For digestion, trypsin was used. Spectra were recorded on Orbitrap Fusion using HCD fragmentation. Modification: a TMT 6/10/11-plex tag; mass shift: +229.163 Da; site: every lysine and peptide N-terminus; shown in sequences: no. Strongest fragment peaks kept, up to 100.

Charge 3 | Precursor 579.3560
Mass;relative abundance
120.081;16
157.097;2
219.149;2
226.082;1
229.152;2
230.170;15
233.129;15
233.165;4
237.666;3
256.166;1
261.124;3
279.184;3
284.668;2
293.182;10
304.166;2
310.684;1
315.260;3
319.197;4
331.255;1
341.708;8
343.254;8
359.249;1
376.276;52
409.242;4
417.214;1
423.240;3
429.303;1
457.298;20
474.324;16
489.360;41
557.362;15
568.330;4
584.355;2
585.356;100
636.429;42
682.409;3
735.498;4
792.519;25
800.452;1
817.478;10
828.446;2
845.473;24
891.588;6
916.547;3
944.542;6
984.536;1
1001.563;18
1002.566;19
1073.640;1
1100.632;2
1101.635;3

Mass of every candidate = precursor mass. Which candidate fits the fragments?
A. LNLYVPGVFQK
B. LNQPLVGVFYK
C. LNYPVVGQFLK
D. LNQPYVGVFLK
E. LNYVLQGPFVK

Candidate D, LNQPYVGVFLK. The b and y ions that match come to 3 for A, 5 for B, 6 for C, 14 for D and 3 for E.

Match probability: 0.99
Annotated peaks:
585.356: b3
376.276: y1
636.429: y3
489.360: y2
792.519: y5
845.473: b5
457.298: b2
1002.566: b7+i
1001.563: b7
120.081: Imm-F
230.170: intact tag
233.129: internal PY-CO
557.362: a3
817.478: a5
343.254: b1
891.588: y6
944.542: b6
735.498: y4
568.330: b3-NH3
682.409: b4
1101.635: b8+i
916.547: a6
261.124: internal PY
315.260: a1
1100.632: b8
304.166: internal GVF
157.097: internal VG
828.446: b5-NH3
417.214: internal PYVG
429.303: a2
359.249: y1-NH3
984.536: b7-NH3
256.166: internal VGV